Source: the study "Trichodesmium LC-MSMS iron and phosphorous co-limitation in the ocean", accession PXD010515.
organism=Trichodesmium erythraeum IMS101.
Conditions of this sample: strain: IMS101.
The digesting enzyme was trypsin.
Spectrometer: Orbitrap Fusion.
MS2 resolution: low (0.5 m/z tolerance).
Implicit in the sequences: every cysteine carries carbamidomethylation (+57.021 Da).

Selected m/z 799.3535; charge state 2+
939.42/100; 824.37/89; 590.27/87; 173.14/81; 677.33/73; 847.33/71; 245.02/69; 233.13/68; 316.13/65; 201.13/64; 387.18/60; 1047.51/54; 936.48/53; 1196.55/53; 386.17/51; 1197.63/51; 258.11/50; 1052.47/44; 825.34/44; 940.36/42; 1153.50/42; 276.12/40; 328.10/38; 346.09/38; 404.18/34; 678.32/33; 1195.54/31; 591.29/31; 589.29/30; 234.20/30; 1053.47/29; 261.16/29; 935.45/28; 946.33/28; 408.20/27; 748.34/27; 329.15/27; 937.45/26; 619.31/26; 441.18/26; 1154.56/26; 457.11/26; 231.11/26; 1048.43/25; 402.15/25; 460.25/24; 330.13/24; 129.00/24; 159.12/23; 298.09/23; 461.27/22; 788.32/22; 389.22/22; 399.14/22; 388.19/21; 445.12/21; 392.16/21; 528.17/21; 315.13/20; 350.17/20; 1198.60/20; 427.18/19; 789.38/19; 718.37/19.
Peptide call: AEDETLDFSWQEK (99%)
PTMs: none; Theoretical neutral mass: 1596.6944 Da; Precursor mass error: -1.2 ppm; Bond coverage: 10 of 12; Observed mass: 1596.692 Da
Fragment annotation:
- y2+ +EK, 276.12
- y3+ +Q, 404.18
- y4+ +W, 590.27
- y5+ +S, 677.33
- y6+ +F, 824.37
- y7+ +D, 939.42
- y8+ +L, 1052.47
- y9+ +T, 1153.50
- b2+ +AE, 201.13
- b3+ +D, 316.13
- b4+ +E, 445.12
- y1-H2O+, 129.00
- b3-H2O+, 298.09
- b4-H2O+, 427.18
- b5-H2O+, 528.17
- a2+, 173.14
- immonium W, 159.12
- y4+ M+1, 591.29
- y5+ M+1, 678.32
- y6+ M+1, 825.34
- y7+ M+1, 940.36
- y8+ M+1, 1053.47
- y9+ M+1, 1154.56